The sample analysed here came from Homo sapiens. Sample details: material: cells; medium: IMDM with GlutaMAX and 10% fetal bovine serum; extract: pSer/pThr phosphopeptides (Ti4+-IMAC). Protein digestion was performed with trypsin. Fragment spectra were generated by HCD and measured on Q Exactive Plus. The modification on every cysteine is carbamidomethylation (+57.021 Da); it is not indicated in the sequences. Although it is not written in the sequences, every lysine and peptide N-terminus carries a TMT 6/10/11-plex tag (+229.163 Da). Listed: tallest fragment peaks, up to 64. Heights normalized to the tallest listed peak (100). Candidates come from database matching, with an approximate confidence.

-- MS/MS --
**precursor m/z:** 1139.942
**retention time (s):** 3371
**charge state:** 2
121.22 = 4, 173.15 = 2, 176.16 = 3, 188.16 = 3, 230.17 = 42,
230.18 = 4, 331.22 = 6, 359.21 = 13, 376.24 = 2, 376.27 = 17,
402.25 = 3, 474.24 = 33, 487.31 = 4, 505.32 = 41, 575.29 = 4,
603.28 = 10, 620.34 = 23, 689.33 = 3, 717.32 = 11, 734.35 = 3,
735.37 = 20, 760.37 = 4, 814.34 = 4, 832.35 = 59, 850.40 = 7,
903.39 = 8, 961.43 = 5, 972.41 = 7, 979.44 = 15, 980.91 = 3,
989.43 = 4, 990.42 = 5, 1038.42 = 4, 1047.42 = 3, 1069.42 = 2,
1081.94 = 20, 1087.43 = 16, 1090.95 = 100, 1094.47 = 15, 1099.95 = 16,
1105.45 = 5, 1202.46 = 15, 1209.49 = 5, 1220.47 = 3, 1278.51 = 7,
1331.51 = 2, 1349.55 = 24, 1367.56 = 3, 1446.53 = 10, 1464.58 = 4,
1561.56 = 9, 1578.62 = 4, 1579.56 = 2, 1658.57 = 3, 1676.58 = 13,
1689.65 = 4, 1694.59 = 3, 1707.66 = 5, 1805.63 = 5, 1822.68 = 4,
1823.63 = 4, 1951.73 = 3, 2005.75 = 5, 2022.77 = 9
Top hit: EDENDAS[Phospho]DDEDDDEK
Confidence in the match: 99%
Mods: phosphorylation on S7 | Elemental formula: C80[13C]8H134N19[15N]2O47P | Monoisotopic mass: 2277.8688 Da | Bonds covered: 14 of 14 | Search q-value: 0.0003 | From protein: PAX3- and PAX7-binding protein 1 (PAXBP1, Q9Y5B6) | Organism: Homo sapiens
Identified fragments: 230.17: tag ion; 331.22: a1; 359.21: b1; 376.27: y1; 474.24: b2; 487.31: y2-H2O; 505.32: y2; 575.29: a3; 603.28: b3; 620.34: y3; 689.33: a4; 717.32: b4; 735.37: y4; 814.34: b5-H2O; 832.35: b5; 850.40: y5; 903.39: b6; 961.43: y6-H2O; 972.41: b7-H3PO4; 979.44: y6; 1087.43: b8-H3PO4; 1090.95: precursor-H3PO4 2+; 1094.47: y7; 1202.46: b9-H3PO4; 1209.49: y8; 1278.51: y9-H3PO4; 1331.51: b10-H3PO4; 1349.55: y10-H3PO4; 1446.53: b11-H3PO4; 1464.58: y11-H3PO4; 1561.56: b12-H3PO4; 1578.62: y12-H3PO4; 1658.57: y12-H2O; 1676.58: y12; 1707.66: y13-H3PO4; 1805.63: y13; 1822.68: y14-H3PO4